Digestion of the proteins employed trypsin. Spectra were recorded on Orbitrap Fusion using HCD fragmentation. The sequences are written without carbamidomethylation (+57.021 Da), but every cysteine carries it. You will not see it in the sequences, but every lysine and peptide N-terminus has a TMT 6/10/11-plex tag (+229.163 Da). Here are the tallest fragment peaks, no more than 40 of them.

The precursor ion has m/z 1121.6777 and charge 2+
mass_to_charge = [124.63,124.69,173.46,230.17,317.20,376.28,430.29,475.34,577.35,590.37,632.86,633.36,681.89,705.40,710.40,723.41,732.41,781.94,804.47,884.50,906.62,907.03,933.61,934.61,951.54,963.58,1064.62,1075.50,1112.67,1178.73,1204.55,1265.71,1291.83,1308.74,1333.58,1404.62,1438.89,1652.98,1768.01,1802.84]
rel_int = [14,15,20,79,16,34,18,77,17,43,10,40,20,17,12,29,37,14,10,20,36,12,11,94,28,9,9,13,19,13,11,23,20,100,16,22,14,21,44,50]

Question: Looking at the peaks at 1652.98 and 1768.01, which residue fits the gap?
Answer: The distance between the peaks is 115.03, which fits the residue mass of aspartate (D), 115.03.

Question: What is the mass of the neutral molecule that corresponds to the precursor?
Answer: The neutral mass is 2241.341 Da, from (m/z − 1.00728) × 2.

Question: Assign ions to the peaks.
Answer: y1 (376.28); y2 (475.34); y3 (590.37); y4 (705.40); y5 (804.47); y6 (951.54); y7 (1064.62); y9 (1308.74); y11++ (907.03); y12++ (963.58); b1 (317.20); b2 (430.29); b3 (577.35); b4 (934.61); b6 (1178.73); b7 (1291.83); b8 (1438.89); b10 (1652.98); b11 (1768.01); b11++ (884.50); a4 (906.62); prec-H2O++ (1112.67); whole tag (230.17)

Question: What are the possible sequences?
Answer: SIFKPFIFVDDVK [almost certain]
Likely co-fragmented peptide: EKYSIGEPTVPSTLAEEFTYNPFMR (3+), giving y8 (1075.50); y9 (1204.55); b7 (1265.71); y10 (1333.58); y11 (1404.62); y15 (1802.84)